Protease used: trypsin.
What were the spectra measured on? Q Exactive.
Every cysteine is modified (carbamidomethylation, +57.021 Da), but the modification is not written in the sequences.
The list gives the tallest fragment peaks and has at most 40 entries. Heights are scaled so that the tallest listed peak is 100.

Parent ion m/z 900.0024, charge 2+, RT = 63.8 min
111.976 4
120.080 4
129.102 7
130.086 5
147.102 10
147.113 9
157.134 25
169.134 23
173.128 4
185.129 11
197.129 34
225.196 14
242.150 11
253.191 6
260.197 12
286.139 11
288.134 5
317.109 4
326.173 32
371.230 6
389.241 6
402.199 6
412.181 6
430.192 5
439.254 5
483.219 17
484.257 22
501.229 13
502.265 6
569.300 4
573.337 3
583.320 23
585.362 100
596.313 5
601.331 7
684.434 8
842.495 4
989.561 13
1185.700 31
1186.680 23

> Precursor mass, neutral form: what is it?
First m/z − 1.00728, then × 2: 1797.990 Da.

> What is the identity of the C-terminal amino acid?
Residue: lysine (K).

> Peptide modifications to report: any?
Nope.

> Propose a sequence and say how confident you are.
AIGSDGLPVFGTVPVEIK - 99%

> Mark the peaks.
immonium F = 120.080, y1-H2O = 129.102, y1-NH3 = 130.086, y1 = 147.113, a2 = 157.134, int. PV-CO = 169.134, b2 = 185.129, int. PV = 197.129, b3 = 242.150, y2 = 260.197, int. DGL = 286.139, int. GSDG = 317.109, int. PVE = 326.173, y3-H2O = 371.230, y3 = 389.241, int. PVEI = 439.254, b6-H2O = 483.219, b6 = 501.229, int. PVFGT = 502.265, y5 = 585.362, b7-H2O = 596.313, int. PVFGTV = 601.331, y6 = 684.434, y8 = 842.495, y9 = 989.561, y11 = 1185.700

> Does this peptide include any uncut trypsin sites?
It has none.

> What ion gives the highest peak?
Ion: y5. m/z: 585.362. Corresponds to the last 5 residues (PVEIK), charge 1+.

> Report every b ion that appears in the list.
b2, b3 and b6.